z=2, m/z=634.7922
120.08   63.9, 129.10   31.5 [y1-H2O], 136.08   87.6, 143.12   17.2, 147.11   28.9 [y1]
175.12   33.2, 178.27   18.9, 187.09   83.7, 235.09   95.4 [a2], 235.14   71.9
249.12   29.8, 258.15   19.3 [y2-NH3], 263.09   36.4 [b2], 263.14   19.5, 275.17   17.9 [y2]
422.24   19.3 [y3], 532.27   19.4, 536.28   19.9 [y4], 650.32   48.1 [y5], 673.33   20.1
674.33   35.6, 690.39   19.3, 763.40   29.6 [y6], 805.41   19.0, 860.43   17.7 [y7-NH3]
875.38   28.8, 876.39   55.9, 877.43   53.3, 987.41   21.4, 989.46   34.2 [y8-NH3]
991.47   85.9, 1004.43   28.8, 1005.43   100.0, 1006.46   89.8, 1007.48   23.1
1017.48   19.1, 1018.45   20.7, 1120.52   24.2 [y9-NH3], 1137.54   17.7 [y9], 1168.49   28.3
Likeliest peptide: MMENINNFQK
Estimated probability: 99%
Chemical formula: C53H85N15O17S2 | Intensity explained: 29% | Bond coverage: 8 of 9 | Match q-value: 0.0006 | Residues the ladder does not order: E3-N4

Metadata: The proteins were cleaved with trypsin. Which instrument? Orbitrap Fusion Lumos.